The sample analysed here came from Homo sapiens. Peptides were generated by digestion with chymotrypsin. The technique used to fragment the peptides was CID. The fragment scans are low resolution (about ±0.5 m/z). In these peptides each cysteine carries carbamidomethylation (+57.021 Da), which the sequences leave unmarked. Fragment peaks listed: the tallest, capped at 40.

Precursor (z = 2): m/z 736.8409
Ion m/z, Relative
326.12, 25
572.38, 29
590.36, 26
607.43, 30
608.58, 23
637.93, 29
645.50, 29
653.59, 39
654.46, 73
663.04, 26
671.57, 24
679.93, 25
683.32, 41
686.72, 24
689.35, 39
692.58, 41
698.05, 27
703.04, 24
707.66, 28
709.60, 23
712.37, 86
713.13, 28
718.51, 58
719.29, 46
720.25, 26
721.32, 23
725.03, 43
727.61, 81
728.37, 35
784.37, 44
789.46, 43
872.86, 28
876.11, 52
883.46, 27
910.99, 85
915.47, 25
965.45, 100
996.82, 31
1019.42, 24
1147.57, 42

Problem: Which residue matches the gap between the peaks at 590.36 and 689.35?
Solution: Measured gap 98.99 versus residue mass 99.07: a match to valine (V).

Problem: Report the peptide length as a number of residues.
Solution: A total of 13 residues.

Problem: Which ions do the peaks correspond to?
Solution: y(2) (326.12), b(5)-18 (572.38), b(5) (590.36), y(11)^2+ (637.93), b(12)^2+ (654.46), b(6) (689.35), parent-18^2+ (727.61), y(7) (784.37), y(8) (883.46), b(8)-17 (915.47), b(9) (1019.42), b(11) (1147.57)

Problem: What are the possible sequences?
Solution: VVEDFVKDSGACF
Posterior probability: 99%
Other possibilities: none